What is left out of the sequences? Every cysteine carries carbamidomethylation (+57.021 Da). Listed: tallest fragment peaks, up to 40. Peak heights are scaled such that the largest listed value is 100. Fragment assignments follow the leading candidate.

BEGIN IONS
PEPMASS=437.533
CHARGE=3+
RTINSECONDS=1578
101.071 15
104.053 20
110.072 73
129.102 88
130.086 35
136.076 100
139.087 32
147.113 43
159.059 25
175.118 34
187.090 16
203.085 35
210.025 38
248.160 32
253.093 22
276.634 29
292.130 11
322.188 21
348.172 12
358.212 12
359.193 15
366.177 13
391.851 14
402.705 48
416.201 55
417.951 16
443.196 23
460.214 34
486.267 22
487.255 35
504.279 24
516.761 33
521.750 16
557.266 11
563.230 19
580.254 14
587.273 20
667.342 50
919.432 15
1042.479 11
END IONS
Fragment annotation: y1 = 147.11, y2 = 248.16, y4 = 504.28, y5 = 667.34, y6^2 = 402.71, y7 = 919.43, y7^2 = 460.21, y8^2 = 516.76, y1-H2O = 129.10, y1-NH3 = 130.09, y3-H2O = 358.21, y3-NH3 = 359.19, y4-H2O = 486.27, y4-NH3 = 487.26, b4-CH4SO = 443.20, b5-CH4SO = 580.25, precursor-CH4SO^3 = 416.20, internal DH = 253.09, internal YQ = 292.13, internal LDH = 366.18, immonium Q = 101.07, immonium M = 104.05, immonium H = 110.07, immonium Y = 136.08
Best match: M(+15.99)MLDHYQQTK
Estimated probability: 75%
Alternatives: MM(+15.99)LDHYQQTK [20%]
Measured neutral mass: 1309.577 Da

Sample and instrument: Digestion protease: trypsin.